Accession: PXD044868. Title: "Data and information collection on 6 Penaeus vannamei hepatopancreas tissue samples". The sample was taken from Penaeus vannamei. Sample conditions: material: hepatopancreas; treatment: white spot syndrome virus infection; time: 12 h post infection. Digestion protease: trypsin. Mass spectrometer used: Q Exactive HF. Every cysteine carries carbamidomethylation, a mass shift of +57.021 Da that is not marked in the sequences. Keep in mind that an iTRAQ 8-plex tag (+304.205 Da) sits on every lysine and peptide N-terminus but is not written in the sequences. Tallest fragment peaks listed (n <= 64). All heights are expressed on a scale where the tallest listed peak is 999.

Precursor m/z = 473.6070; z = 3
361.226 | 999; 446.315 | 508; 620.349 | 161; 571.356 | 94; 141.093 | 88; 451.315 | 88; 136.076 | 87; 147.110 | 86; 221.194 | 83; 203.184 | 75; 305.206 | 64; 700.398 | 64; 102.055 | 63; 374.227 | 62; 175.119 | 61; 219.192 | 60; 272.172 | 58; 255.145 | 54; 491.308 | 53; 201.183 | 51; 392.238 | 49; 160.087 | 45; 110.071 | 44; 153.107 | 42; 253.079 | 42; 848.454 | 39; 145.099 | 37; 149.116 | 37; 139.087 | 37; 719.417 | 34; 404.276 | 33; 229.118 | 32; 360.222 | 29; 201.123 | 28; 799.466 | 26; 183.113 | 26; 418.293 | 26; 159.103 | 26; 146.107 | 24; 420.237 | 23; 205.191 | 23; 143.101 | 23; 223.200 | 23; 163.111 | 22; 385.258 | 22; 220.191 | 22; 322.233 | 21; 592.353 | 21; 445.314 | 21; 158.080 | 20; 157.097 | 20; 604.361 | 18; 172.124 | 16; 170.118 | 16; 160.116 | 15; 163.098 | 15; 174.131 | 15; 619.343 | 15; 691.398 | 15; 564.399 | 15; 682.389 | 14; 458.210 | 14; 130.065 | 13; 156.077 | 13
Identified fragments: 175.119 is y(1); 272.172 is y(2); 385.258 is y(3); 571.356 is y(5); 700.398 is y(6); 799.466 is y(7); 392.238 is b(1); 491.308 is b(2); 620.349 is b(3); 719.417 is b(4); 848.454 is b(5); 255.145 is y(2)-NH3; 682.389 is y(6)-H2O; 592.353 is a(3); 102.055 is E immonium
Best hit: SVEVEVSLPR
Reliability: firm
Formula: C55[13C]7H107N16[15N]O20 | Backbone bonds with an ion: 8 of 9 | Observed mass: 1417.799 Da | Cleavage: one end was not made by the enzyme | Order not fixed by the main ion series: V6-S7